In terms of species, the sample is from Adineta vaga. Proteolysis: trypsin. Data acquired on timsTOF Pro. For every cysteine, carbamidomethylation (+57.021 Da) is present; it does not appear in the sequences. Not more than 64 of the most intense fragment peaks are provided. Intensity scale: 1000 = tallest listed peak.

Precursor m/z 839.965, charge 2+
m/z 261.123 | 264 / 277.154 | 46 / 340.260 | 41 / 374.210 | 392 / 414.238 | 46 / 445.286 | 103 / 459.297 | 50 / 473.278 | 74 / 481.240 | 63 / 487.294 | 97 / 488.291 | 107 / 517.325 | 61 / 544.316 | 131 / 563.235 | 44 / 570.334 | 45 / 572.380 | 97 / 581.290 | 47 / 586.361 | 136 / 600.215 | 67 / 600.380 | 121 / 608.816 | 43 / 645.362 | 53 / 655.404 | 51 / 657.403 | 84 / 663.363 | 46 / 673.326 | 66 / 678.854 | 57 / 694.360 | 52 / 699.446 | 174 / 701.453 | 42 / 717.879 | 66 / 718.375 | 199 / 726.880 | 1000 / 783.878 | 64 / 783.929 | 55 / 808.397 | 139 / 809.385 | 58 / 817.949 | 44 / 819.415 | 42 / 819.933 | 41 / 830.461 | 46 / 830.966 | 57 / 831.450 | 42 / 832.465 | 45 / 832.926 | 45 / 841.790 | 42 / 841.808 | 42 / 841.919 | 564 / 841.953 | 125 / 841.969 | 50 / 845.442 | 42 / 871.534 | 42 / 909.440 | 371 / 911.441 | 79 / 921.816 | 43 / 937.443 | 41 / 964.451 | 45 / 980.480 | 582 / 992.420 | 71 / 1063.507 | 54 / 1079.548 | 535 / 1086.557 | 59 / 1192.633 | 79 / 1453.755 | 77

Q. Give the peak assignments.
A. y4 481.240 | y6 694.360 | y7 808.397 | y8 909.440 | y9 980.480 | y10 1079.548 | y11 1192.633 | y13²⁺ 726.880 | b4 487.294 | b5 600.380 | b6 699.446 | b8 871.534 | y13-H2O²⁺ 717.879 | y13-NH3²⁺ 718.375 | a4 459.297 | a5 572.380 | parent-H2O²⁺ 830.966 | parent-NH3²⁺ 831.450 | int. PY 261.123 | int. YL 277.154 | int. LPY 374.210 | int. PYLV 473.278 | int. PYLVA 544.316 | int. PYLVAT 645.362

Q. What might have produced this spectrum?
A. LLPYLVATNNVNYGK, probability 99%

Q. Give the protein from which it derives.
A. 18S rRNA aminocarboxypropyltransferase (XAT740_LOCUS52533, A0A816DNF8, Adineta ricciae), residues 447 to 461 (not unique: other genes encoding it, 7).

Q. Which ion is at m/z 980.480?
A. The ion observed at m/z 980.480 is y9. It represents the last 9 residues (ATNNVNYGK), charge 1+.

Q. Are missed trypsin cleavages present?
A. There are none.